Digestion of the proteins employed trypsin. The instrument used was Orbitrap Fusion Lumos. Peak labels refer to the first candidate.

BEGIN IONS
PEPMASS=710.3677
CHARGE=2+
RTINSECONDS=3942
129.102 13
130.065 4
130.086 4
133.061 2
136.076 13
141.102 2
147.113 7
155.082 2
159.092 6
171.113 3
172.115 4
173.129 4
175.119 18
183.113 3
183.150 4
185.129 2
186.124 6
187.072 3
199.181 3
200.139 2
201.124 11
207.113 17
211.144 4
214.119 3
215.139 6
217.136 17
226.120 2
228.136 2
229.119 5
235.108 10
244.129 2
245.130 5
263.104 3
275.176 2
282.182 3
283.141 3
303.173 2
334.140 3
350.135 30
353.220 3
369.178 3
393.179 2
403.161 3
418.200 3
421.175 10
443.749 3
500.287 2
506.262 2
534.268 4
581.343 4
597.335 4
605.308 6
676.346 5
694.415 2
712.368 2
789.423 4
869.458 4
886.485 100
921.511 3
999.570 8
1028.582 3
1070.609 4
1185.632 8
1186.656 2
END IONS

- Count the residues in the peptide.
  Number of residues: 13.

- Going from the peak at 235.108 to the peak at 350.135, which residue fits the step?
  The two peaks differ by 115.027; this matches aspartate (D), residue mass 115.027.

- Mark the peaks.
  y1 175.119
y4 534.268
y5 605.308
y6 676.346
y7 789.423
y8^2 443.749
y9^2 500.287
y10 1070.609
y11 1185.632
b2 235.108
b3 350.135
b4 421.175
b9 886.485
b10 999.570
y8-NH3 869.458
b4-H2O 403.161
a2 207.113
a4 393.179
LP-CO internal 183.150
AL internal 185.129
DA internal 187.072
LP internal 211.144
LM-CO internal 217.136
LM internal 245.130
FD internal 263.104
ALP internal 282.182
FDA internal 334.140
PLAA internal 353.220

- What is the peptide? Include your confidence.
    SFDALPLAALMN[+0.9840]R (98%)

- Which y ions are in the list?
  y1, y4, y5, y6, y7, y8, y9, y10 and y11.